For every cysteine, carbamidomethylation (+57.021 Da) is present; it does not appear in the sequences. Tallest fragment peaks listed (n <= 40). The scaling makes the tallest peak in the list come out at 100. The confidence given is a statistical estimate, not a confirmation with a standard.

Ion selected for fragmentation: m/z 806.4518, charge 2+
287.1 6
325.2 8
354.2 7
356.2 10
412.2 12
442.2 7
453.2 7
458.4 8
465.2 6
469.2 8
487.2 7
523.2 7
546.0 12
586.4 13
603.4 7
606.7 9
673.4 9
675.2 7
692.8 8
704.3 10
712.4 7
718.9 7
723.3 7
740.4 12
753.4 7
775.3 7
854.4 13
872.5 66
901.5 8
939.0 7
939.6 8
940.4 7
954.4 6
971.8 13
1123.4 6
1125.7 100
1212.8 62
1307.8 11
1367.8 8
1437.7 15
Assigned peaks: 458.4 y4, 586.4 y5, 673.4 y6, 872.5 y9, 1125.7 y12, 1212.8 y13, 606.7 y13²⁺, 287.1 b3, 487.2 b5, 740.4 b8, 939.6 b11, 1437.7 b16, 854.4 y9-H2O, 1307.8 y14-H2O, 469.2 b5-H2O, 723.3 b8-NH3, 712.4 a8
Suggested sequence: AQSISPGVAGASQGILR
Posterior probability: 99%
Modified residues: none; Calculated monoisotopic mass: 1610.8740 Da; Intensity explained: 66%; Backbone bonds with an ion: 8 of 16; Residues whose order the peaks leave open: A1-S3, P6-V8, A9-A11, G14-L16

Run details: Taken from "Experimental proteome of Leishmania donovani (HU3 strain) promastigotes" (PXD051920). The sample was obtained from Leishmania donovani. Deep proteome profiling of Leishmania donovani HU3 promastigotes used for proteogenomic re-annotation of the genome, including new protein-coding genes, N-terminal extensions and post-translational modifications. A single cultured sample was digested by different procedures (S-Trap or in-gel, trypsin or chymotrypsin) and analysed by LC-MS/MS; there are no experimental groups. Recorded for this sample: strain: HU3; material: promastigote cells; time: mid-logarithmic growth phase; medium: RPMI with 10% fetal bovine serum and hemin. Digested with trypsin. Measurements were performed with LTQ Orbitrap Velos as the instrument. Low-resolution MS/MS; allow 0.5 m/z on fragment masses.